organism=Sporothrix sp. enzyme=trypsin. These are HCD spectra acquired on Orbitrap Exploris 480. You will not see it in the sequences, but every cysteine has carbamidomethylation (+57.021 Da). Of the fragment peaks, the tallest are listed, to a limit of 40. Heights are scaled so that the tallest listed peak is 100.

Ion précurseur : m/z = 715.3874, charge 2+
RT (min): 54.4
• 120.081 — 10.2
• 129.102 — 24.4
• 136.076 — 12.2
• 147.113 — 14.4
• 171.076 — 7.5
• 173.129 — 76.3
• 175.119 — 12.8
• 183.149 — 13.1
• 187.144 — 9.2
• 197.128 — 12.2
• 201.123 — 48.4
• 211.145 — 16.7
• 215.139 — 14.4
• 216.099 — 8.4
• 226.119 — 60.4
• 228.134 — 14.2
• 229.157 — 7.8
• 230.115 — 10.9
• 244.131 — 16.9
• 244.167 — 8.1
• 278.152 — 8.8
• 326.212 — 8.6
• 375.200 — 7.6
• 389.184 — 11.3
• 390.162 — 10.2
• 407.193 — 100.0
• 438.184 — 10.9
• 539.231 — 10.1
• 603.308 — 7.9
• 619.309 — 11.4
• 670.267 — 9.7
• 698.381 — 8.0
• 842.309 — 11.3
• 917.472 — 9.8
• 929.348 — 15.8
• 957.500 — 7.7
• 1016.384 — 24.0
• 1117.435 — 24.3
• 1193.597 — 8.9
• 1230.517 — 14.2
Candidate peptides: {"LNTALSNLEVNNK": 0.90}
Modified residues: none
Calculated mass: 1428.7573 Da
Precursor mass error: +2.1 ppm
Bond coverage: 5 of 12
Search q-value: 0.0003
Fragment ions: 129.102 -> y1-H2O; 244.131 -> y2-NH3; 147.113 -> y1; 228.134 -> b2; 917.472 -> y8; 698.381 -> y6-H2O; 603.308 -> y5; 375.200 -> y3
Probably mixed in: SILTSSGDMTCMK [z=2] - 201.123 -> b2; 278.152 -> y2; 438.184 -> y3; 539.231 -> y4; 929.348 -> y8; 1016.384 -> y9; 1117.435 -> y10; 1230.517 -> y11